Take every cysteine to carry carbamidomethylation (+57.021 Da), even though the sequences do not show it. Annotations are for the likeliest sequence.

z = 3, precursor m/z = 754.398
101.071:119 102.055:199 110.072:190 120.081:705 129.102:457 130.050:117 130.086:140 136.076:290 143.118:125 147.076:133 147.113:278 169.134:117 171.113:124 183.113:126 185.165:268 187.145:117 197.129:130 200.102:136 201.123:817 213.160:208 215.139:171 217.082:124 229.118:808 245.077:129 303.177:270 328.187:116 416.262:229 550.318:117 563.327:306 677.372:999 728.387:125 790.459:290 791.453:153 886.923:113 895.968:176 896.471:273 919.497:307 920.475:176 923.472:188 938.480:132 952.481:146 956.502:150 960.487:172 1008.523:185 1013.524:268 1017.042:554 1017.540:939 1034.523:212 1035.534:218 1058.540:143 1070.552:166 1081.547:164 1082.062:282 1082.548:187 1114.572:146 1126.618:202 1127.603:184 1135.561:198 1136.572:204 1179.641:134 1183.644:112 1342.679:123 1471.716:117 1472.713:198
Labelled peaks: 147.076 is y1; 303.177 is y2; 416.262 is y3; 563.327 is y4; 677.372 is y5; 790.459 is y6; 919.497 is y7; 1034.523 is y8; 1135.561 is y9; 895.968 is y15(2+); 960.487 is y16(2+); 1017.042 is y17(2+); 1081.547 is y18(2+); 229.118 is b2; 956.502 is b8; 1013.524 is b9; 1126.618 is b10; 1342.679 is b12; 1471.716 is b13; 923.472 is b16(2+); 130.050 is y1-NH3; 1008.523 is y17-NH3(2+); 938.480 is b8-H2O; 201.123 is a2; 143.118 is internal GL-CO; 171.113 is internal GL; 187.145 is internal LT-CO; 197.129 is internal LT-H2O; 215.139 is internal LT; 217.082 is internal ES; 245.077 is internal DE; 101.071 is Imm-Q; 102.055 is Imm-E; 120.081 is Imm-F; 896.471 is y15(2+) isotope; 1017.540 is y17(2+) isotope; 1035.534 is y8 isotope; 1136.572 is y9 isotope; 1472.713 is b13 isotope
Ranked matches:
1. VELESRLEGLTDEINFLRQ, 0.99
Formula: C98H161N27O34
Calculated mass: 2260.1699 Da
Backbone bonds with an ion: 15 of 18
Protein match: Keratin, type II cytoskeletal 8 (KRT8, P05787)
Taxon: Homo sapiens
Observed mass: 2260.172 Da

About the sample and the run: The sample under study is from Homo sapiens. Sample details: method: Q Exactive, LC-MS/MS. Fragmentation: HCD.